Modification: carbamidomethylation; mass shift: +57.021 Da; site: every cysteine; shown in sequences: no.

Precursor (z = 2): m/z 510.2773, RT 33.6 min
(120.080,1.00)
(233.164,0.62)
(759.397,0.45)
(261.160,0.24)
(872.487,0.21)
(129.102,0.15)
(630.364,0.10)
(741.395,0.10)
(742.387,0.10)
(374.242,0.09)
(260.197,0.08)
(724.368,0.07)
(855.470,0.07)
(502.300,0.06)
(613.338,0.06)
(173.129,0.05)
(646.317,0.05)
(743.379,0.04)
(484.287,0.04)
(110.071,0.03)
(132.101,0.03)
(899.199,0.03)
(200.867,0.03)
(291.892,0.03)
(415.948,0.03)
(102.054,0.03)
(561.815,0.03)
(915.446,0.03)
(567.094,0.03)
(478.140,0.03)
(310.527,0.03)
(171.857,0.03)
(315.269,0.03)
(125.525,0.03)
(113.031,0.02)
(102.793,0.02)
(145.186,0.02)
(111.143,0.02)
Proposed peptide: FLEQQNKL (uncertain) or FLEQQNKI (uncertain)
These differ only by I and L, which have the same mass.
Peaks accounted for (first sequence): 120.080 immonium F, 233.164 a2, 759.397 y6, 261.160 b2, 872.487 y7, 630.364 y5, 741.395 y6-H2O, 742.387 y6-NH3, 374.242 y3, 260.197 y2, 855.470 y7-NH3, 502.300 y4, 613.338 y5-NH3, 646.317 b5, 484.287 y4-H2O, 132.101 y1, 102.054 immonium E

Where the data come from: The sample material stems from Homo sapiens. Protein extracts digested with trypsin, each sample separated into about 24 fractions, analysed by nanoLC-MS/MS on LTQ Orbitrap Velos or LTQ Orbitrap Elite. These are HCD spectra.